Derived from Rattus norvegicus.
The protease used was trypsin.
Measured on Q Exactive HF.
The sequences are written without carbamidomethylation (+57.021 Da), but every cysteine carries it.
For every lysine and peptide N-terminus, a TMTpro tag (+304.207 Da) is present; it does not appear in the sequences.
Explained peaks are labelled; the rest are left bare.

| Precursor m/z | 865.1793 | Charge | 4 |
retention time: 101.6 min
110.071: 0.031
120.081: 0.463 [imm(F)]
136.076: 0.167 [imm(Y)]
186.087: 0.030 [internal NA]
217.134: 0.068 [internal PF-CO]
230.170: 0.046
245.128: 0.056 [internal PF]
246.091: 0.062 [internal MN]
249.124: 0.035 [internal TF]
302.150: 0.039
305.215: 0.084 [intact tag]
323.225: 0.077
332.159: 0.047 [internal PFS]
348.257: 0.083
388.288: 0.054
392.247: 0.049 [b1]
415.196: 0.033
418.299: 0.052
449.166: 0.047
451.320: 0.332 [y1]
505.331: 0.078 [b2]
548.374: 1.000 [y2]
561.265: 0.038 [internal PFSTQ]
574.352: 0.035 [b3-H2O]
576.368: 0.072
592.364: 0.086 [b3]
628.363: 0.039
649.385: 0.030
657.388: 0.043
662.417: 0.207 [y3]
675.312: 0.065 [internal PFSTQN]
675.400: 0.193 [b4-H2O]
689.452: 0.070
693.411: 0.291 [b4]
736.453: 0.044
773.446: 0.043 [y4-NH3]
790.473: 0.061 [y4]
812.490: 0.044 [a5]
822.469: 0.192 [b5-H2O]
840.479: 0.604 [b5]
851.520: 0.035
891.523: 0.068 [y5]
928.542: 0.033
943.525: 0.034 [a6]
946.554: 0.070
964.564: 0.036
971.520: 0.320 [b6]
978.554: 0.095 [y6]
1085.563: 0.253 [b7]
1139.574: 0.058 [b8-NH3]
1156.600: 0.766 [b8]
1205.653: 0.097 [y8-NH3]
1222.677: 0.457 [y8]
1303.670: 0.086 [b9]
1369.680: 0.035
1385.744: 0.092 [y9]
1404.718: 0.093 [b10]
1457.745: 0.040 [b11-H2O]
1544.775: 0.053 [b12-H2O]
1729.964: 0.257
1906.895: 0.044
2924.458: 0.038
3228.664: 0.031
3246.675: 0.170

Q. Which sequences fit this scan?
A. SLSTFMNAFTASDYTMYPFSTQNPK
Probability: 99%
Alternative assignments: none

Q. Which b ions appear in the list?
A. b1, b2, b3, b4, b5, b6, b7, b8, b9 and b10.

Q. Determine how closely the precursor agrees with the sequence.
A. Calculation gives m/z 865.1790, hence an error of +0.4 ppm.

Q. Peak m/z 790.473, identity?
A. mz=790.473; ion=y4; description=the last 4 residues (QNPK), charge 1+